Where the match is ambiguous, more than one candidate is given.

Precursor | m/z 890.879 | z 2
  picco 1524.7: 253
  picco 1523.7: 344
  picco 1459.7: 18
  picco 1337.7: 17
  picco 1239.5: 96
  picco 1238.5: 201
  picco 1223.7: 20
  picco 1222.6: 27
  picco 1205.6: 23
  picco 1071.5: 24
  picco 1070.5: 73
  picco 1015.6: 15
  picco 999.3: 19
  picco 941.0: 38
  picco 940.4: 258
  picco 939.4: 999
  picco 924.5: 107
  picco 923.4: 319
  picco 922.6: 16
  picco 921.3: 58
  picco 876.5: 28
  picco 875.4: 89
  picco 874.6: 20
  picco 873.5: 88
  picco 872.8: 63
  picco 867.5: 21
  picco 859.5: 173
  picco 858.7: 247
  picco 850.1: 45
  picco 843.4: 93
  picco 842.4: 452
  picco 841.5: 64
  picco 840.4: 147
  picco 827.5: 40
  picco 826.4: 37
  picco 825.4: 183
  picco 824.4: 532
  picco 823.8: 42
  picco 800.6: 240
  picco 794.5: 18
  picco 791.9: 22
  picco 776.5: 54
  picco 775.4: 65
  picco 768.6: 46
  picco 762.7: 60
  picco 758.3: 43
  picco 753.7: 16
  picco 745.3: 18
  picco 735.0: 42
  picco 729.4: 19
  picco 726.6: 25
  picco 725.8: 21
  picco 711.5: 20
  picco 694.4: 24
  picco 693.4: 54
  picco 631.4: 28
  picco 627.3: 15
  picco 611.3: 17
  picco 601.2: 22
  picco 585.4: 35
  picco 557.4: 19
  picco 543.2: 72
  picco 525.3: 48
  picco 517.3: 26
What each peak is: b5-H2O (525.3) | b5 (543.2) | b7-H2O (693.4) | b7 (711.5) | b17^2+ (800.6) | b8-H2O (840.4) | y10 (923.4) | y10 isotope (924.5) | y11 (1070.5) | y11 isotope (1071.5) | b13-H2O (1205.6) | y13 (1238.5) | y13 isotope (1239.5) | y16 (1523.7) | y16 isotope (1524.7)
Likeliest peptide: EKPGMPAM(+15.99)PPGGGMGGMY - likely, 75%; EKPGMPAMP(+15.99)PGGGMGGMY - unlikely, 10%; EKPGMPAMPPGGGM(+15.99)GGMY - unlikely, 5%
Positional isomers that this scan does not fully resolve.
Precursor neutral mass: 1779.743 Da

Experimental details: The sample: run type: fraction series; organism: Methanosaeta and Candidatus Velamenicoccus archaeovorus (enrichment culture); material: cells; medium: methanogenic medium with limonene as carbon source; extract: 10 000 S pellet (10kS cells); fraction: gel slice 04. The sample was digested using trypsin. For these measurements the instrument was LTQ Orbitrap Velos and fragmentation was done by CID. MS2 resolution: low (0.5 m/z tolerance).